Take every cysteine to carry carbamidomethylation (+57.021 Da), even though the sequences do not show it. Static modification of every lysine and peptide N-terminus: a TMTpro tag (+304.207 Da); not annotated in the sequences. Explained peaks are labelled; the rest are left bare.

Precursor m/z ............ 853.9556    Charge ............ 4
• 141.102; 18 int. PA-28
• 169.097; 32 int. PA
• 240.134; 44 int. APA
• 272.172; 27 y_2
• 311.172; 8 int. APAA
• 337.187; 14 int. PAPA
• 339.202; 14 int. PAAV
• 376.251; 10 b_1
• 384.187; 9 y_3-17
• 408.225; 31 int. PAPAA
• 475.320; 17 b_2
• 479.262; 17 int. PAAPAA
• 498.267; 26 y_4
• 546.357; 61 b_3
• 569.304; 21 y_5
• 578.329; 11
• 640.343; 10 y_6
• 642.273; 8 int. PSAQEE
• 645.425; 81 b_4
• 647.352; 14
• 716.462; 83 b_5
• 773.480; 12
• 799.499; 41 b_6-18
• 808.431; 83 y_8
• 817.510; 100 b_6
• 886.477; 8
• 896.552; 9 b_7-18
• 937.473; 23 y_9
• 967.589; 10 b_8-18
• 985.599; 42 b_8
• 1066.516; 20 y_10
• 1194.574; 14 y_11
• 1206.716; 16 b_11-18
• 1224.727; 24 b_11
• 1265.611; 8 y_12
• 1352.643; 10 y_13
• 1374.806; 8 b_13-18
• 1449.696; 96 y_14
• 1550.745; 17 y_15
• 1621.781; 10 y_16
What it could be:
1. AVAVATPAPAAPAAVSAAATPSAQEEPAAAPEPR (99%)
Modifications: only the fixed ones
Intensity explained: 96%
Backbone bonds with an ion: 21 of 33
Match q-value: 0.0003
Protein's organism: Rattus norvegicus
Observed mass: 3411.793 Da
Residues whose order the peaks leave open: P7-A8, P9-A11, P12-A18, P27-A28, P31-E32, P33-R34

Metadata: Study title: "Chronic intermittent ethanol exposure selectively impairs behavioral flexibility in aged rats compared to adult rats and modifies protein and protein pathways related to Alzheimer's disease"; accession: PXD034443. Taxon: Rattus norvegicus. Sample details: material: hippocampus; time: young adult (8 weeks old at start); tmt mix: ethanol gavage and water gavage rats; fraction: 20. The sample was digested using trypsin. For these measurements the instrument was Q Exactive HF.